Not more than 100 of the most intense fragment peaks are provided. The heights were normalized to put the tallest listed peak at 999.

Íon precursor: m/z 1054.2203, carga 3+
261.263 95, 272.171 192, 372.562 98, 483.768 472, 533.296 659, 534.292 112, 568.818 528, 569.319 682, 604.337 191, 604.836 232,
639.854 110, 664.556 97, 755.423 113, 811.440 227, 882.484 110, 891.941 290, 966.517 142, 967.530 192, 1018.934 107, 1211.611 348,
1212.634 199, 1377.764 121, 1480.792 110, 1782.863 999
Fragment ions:
m/z 272.171: y2
m/z 569.319: b12 2+
m/z 604.836: b13 2+
m/z 811.440: y9
m/z 882.484: y10
m/z 891.941: y22 2+
m/z 966.517: y11-NH3
m/z 967.530: b10
m/z 1211.611: y15
m/z 1782.863: y22
Best match: (+43.01)-AASKPVEAAVVAAAVPSSGSGVGGGGTAGPGTGGLPR, 0.35; alternatively something else, 0.65
Measured neutral mass: 3159.639 Da

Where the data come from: The study covers Homo sapiens and Mus musculus. The proteins had been digested by trypsin. Acquired on Q Exactive.